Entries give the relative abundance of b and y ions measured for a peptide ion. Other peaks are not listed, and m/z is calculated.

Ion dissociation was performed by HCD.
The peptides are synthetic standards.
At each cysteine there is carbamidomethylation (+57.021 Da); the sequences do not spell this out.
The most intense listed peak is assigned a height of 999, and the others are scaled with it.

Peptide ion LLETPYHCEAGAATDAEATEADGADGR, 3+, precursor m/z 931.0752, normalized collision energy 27
175.119 20 y1
227.175 260 b2
232.140 320 y2
347.167 130 y3
356.218 120 b3
418.204 30 y4
457.266 110 b4
475.226 470 y5
481.712 30 y10 2+
590.253 410 y6
636.290 90 b11 2+
661.290 689 y7
671.808 280 b12 2+
689.789 20 y14 2+
707.327 200 b13 2+
717.382 20 b6
757.851 90 b14 2+
789.337 30 y17 2+
790.333 599 y8
815.364 300 b15 2+
850.883 180 b16 2+
854.441 30 b7
891.380 999 y9
915.404 180 b17 2+
950.923 60 b18 2+
962.417 749 y10
1001.447 70 b19 2+
1014.471 50 b8
1037.922 20 y21 2+
1091.460 460 y11
1101.486 30 b21 2+
1143.514 80 b9
1159.000 40 b22 2+
1162.497 230 y12
1167.980 60 y23 2+
1187.511 30 b23 2+
1214.551 140 b10
1218.504 50 y24 2+
1271.573 90 b11
1277.524 210 y13
1283.025 40 y25 2+
1342.610 220 b12
1378.572 170 y14
1413.647 220 b13
1449.609 50 y15
1514.694 50 b14
1629.721 50 b15
1700.758 30 b16

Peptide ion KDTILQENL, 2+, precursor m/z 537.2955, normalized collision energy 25
132.102 400 y1
244.129 260 b2
246.145 559 y2
286.176 30 b5 2+
345.177 120 b3
350.205 150 b6 2+
375.187 350 y3
414.727 200 b7 2+
458.261 759 b4
471.748 230 b8 2+
503.246 410 y4
571.345 999 b5
616.330 290 y5
699.404 739 b6
729.414 20 y6
828.446 679 b7
942.489 490 b8

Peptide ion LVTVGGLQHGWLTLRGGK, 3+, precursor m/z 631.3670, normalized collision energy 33
131.081 20 y3 2+
147.113 70 y1
213.160 330 b2
261.156 30 y3
314.207 110 b3
417.257 20 y4
530.341 30 y5
562.820 90 y10 2+
626.849 20 y11 2+
711.902 150 y13 2+
740.413 819 y14 2+
744.473 110 y7
789.947 280 y15 2+
840.471 999 y16 2+
890.005 90 y17 2+
930.552 80 y8
987.573 330 y9
1124.632 190 y10
1252.691 30 y11

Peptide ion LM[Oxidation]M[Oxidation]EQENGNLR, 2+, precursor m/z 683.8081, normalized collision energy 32
175.119 300 y1
261.127 579 b2
288.203 170 y2
402.246 80 y3
408.162 200 b3
459.267 390 y4
537.205 110 b4
553.748 100 y9 2+
573.310 579 y5
627.266 300 y10 2+
702.353 929 y6
830.411 839 y7
959.454 899 y8
1106.490 999 y9

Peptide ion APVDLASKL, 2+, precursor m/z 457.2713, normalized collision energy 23
132.102 118 y1
169.097 176 b2
268.166 88 b3
347.229 29 y3
383.193 59 b4
391.724 29 b8 2+
418.266 118 y4
421.753 999 y8 2+
496.277 59 b5
531.350 118 y5
646.377 323 y6
654.346 59 b7
745.445 353 y7
782.441 88 b8
842.498 59 y8

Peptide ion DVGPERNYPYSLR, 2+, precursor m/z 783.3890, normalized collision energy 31
175.119 180 y1
215.103 20 b2
534.783 100 y8 2+
635.351 70 y5
654.321 20 b6
676.341 60 y11 2+
725.875 999 y12 2+
768.363 30 b7
798.414 20 y6
912.457 60 y7
931.427 60 b8
1191.543 20 b10
1278.575 20 b11
1391.659 40 b12

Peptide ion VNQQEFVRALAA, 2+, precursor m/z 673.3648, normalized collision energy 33
161.092 371 y2
214.119 433 b2
274.176 31 y3
342.177 196 b3
501.314 546 y5
536.780 268 b9 2+
599.278 41 b5
600.383 402 y6
747.451 773 y7
876.494 999 y8
1001.516 113 b8
1004.552 906 y9
1072.553 196 b9
1132.611 402 y10
1185.637 82 b10
1246.654 93 y11

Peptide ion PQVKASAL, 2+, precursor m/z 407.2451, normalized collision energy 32
132.102 679 y1
203.139 290 y2
226.119 999 b2
227.145 10 b4 2+
262.663 100 b5 2+
290.171 40 y3
306.179 80 b6 2+
325.187 430 b3
341.698 90 b7 2+
361.208 50 y4
453.282 150 b4
489.303 440 y5
524.319 170 b5
588.372 450 y6
611.351 110 b6
682.388 130 b7
716.430 230 y7

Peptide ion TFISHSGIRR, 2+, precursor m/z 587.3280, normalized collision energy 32
175.119 999 y1
249.123 689 b2
362.207 80 b3
363.212 180 y6 2+
406.728 390 y7 2+
449.239 60 b4
463.270 340 y8 2+
501.326 70 y4
536.804 160 y9 2+
586.298 90 b5
588.358 190 y5
725.417 90 y6
812.449 220 y7
843.436 70 b8
925.533 80 y8
999.537 380 b9

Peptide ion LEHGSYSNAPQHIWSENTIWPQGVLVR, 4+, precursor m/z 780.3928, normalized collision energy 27
175.119 30 y1
380.193 30 b3
384.740 519 y7 2+
387.271 30 y3
477.780 320 y8 2+
480.215 20 b9 2+
486.340 10 y4
543.361 120 y5
661.300 20 b12 2+
671.420 70 y6
684.645 140 b18 3+
687.310 20 b6
717.842 50 b13 2+
768.473 999 y7
784.366 90 b20 3+
810.881 60 b14 2+
854.397 40 b15 2+
888.385 20 b8
918.919 90 b16 2+
954.552 440 y8
959.422 50 b9
975.940 120 b17 2+
1026.464 290 b18 2+
1067.636 20 y9
1083.006 210 b19 2+
1176.046 60 b20 2+
1434.676 20 b13

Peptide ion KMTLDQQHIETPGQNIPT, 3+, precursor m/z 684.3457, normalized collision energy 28
120.066 60 y1
217.118 999 y2
330.202 10 y3
423.213 30 b7 2+
491.742 10 b8 2+
589.301 20 b5
612.806 20 b10 2+
663.330 90 b11 2+
740.367 50 b13 2+
804.396 120 b14 2+
845.419 50 b7
861.417 390 b15 2+
896.447 20 y16 2+
917.959 220 b16 2+
982.477 20 b8
1095.562 20 b9
1224.604 30 b10
1325.652 50 b11

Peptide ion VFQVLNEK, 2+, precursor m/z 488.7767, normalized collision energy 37
147.113 230 y1
247.144 270 b2
252.145 20 y4 2+
276.155 220 y2
375.203 350 b3
390.198 999 y3
474.271 20 b4
503.282 939 y4
602.351 749 y5
730.409 370 y6
877.478 190 y7

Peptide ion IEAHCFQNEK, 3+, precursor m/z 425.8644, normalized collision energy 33
147.113 310 y1
226.119 10 b4 2+
243.134 90 b2
276.155 120 y2
390.198 270 y3
413.182 20 y6 2+
451.230 20 b4
481.711 999 y7 2+
517.230 270 y8 2+
518.257 150 y4
565.240 30 b9 2+
581.751 260 y9 2+
611.261 10 b5
665.325 370 y5
758.329 40 b6
825.356 749 y6
962.415 80 y7

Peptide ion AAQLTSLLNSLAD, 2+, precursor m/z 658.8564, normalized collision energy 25
134.045 180 y1
143.081 80 b2
205.082 999 y2
271.140 539 b3
318.166 80 y3
384.224 300 b4
405.198 100 y4
485.272 340 b5
519.241 190 y5
572.304 70 b6
632.325 270 y6
685.388 150 b7
745.409 100 y7
798.472 240 b8
832.441 90 y8
912.515 90 b9
933.489 80 y9
999.547 460 b10
1046.573 40 y10
1112.631 60 b11